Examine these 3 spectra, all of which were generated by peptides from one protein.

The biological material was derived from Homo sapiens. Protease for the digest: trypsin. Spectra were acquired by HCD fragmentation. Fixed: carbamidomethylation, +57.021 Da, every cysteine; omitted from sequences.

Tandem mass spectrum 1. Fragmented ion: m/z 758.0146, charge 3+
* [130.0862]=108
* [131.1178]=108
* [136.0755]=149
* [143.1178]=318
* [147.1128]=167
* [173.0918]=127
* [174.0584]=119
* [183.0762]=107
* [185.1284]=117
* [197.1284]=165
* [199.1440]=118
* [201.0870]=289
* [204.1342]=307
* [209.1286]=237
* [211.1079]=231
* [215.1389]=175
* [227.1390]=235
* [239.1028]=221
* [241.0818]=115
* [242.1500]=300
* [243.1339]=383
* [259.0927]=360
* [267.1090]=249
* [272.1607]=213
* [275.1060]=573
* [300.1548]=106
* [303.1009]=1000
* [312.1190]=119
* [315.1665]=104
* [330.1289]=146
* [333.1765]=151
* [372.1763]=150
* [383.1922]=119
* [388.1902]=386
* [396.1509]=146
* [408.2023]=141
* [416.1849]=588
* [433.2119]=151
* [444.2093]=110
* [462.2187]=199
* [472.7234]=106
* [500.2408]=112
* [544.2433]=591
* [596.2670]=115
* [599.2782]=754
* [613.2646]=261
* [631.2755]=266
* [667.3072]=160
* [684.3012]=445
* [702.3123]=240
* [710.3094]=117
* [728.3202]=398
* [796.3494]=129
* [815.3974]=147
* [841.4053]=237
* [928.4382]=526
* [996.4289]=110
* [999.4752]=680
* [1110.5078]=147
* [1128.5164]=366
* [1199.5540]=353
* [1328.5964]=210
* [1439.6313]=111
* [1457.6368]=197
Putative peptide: [+42.0106]-MELQSALEEAEASLEHEEGK 0.99
Peaks accounted for: [(147.1128, "y1"), (204.1342, "y2"), (333.1765, "y3"), (462.2187, "y4"), (599.2782, "y5"), (728.3202, "y6"), (841.4053, "y7"), (928.4382, "y8"), (999.4752, "y9"), (500.2408, "y9 2+"), (1128.5164, "y10"), (1199.5540, "y11"), (1328.5964, "y12"), (1457.6368, "y13"), (174.0584, "b1"), (303.1009, "b2"), (416.1849, "b3"), (544.2433, "b4"), (631.2755, "b5"), (702.3123, "b6"), (815.3974, "b7"), (130.0862, "y1-NH3"), (315.1665, "y3-H2O"), (444.2093, "y4-H2O"), (710.3094, "y6-H2O"), (1110.5078, "y10-H2O"), (1439.6313, "y13-H2O"), (613.2646, "b5-H2O"), (684.3012, "b6-H2O"), (275.1060, "a2"), (388.1902, "a3"), (173.0918, "internal-EA-CO"), (183.0762, "internal-EA-H2O"), (185.1284, "internal-AL"), (201.0870, "internal-EA"), (215.1389, "internal-EL-CO"), (241.0818, "internal-EE-H2O"), (242.1500, "internal-LQ"), (243.1339, "internal-EL"), (259.0927, "internal-EE"), (267.1090, "internal-EH"), (272.1607, "internal-SAL"), (312.1190, "internal-EEA-H2O"), (330.1289, "internal-EEA"), (372.1763, "internal-LEE"), (396.1509, "internal-EHE")]

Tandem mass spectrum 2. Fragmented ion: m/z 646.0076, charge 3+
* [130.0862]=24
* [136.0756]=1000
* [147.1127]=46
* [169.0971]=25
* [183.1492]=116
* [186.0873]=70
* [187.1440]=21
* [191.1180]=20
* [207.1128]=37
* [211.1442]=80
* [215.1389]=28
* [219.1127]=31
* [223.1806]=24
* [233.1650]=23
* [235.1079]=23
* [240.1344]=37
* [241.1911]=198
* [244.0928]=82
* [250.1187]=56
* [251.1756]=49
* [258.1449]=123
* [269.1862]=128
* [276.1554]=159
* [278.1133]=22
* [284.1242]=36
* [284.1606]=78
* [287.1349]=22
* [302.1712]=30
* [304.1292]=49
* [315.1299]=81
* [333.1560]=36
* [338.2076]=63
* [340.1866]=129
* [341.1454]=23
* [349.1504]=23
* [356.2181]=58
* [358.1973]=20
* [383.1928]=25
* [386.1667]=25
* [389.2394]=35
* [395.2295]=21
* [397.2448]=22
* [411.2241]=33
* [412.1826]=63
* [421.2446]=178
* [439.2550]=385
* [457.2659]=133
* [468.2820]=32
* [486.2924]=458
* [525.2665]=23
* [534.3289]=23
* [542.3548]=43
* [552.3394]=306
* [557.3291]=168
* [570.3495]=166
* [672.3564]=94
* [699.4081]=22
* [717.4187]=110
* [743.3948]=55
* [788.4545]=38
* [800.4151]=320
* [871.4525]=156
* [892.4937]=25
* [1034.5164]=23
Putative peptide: [+42.0106]-LLSTLFANYAGADAPIEK 0.99
Peaks accounted for: [(147.1127, "y1"), (276.1554, "y2"), (389.2394, "y3"), (486.2924, "y4"), (557.3291, "y5"), (672.3564, "y6"), (743.3948, "y7"), (800.4151, "y8"), (871.4525, "y9"), (1034.5164, "y10"), (269.1862, "b2"), (356.2181, "b3"), (457.2659, "b4"), (570.3495, "b5"), (717.4187, "b6"), (788.4545, "b7"), (130.0862, "y1-NH3"), (258.1449, "y2-H2O"), (468.2820, "y4-H2O"), (251.1756, "b2-H2O"), (338.2076, "b3-H2O"), (439.2550, "b4-H2O"), (552.3394, "b5-H2O"), (699.4081, "b6-H2O"), (241.1911, "a2"), (542.3548, "a5"), (169.0971, "internal-AP"), (183.1492, "internal-PI-CO"), (186.0873, "internal-AN"), (187.1440, "internal-TL-CO"), (191.1180, "internal-FA-CO"), (207.1128, "internal-YA-CO"), (211.1442, "internal-PI"), (215.1389, "internal-TL"), (219.1127, "internal-FA"), (235.1079, "internal-YA"), (244.0928, "internal-GAD"), (250.1187, "internal-NY-CO"), (278.1133, "internal-NY"), (284.1242, "internal-DAP"), (284.1606, "internal-LST-H2O"), (302.1712, "internal-LST"), (315.1299, "internal-AGAD"), (333.1560, "internal-FAN"), (340.1866, "internal-PIE"), (349.1504, "internal-ANY"), (411.2241, "internal-APIE"), (136.0756, "imm Y")]

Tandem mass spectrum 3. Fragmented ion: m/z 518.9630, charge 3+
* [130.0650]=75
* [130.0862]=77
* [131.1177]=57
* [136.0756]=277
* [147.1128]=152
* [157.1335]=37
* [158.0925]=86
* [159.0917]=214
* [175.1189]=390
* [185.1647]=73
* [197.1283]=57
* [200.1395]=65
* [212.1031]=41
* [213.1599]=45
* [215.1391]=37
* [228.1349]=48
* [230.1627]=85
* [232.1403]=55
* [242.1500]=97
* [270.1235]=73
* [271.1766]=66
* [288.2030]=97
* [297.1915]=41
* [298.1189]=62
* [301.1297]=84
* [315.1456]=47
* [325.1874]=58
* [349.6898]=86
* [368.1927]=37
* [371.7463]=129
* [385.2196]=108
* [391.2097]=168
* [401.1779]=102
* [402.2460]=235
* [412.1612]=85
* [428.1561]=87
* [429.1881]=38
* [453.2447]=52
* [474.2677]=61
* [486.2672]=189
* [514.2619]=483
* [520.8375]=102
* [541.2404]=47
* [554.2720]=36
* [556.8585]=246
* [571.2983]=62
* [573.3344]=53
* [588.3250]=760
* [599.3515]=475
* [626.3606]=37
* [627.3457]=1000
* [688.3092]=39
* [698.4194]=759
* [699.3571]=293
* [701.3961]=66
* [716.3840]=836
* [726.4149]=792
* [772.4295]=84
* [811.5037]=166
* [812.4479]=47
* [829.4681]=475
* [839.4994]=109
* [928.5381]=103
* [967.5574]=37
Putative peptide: [+42.0106]-RDSLLVIQWNIR 0.99
Peaks accounted for: [(175.1189, "y1"), (288.2030, "y2"), (402.2460, "y3"), (588.3250, "y4"), (716.3840, "y5"), (829.4681, "y6"), (928.5381, "y7"), (401.1779, "b3"), (514.2619, "b4"), (627.3457, "b5"), (726.4149, "b6"), (839.4994, "b7"), (967.5574, "b8"), (158.0925, "y1-NH3"), (271.1766, "y2-NH3"), (385.2196, "y3-NH3"), (571.2983, "y4-NH3"), (699.3571, "y5-NH3"), (812.4479, "y6-NH3"), (486.2672, "a4"), (599.3515, "a5"), (698.4194, "a6"), (811.5037, "a7"), (185.1647, "internal-LV-CO"), (200.1395, "internal-NI-CO"), (213.1599, "internal-LV"), (228.1349, "internal-NI"), (242.1500, "internal-IQ"), (301.1297, "internal-WN"), (315.1456, "internal-QW"), (429.1881, "internal-QWN"), (159.0917, "imm W")]

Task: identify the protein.
Myosin-7 (MYH7, P12883).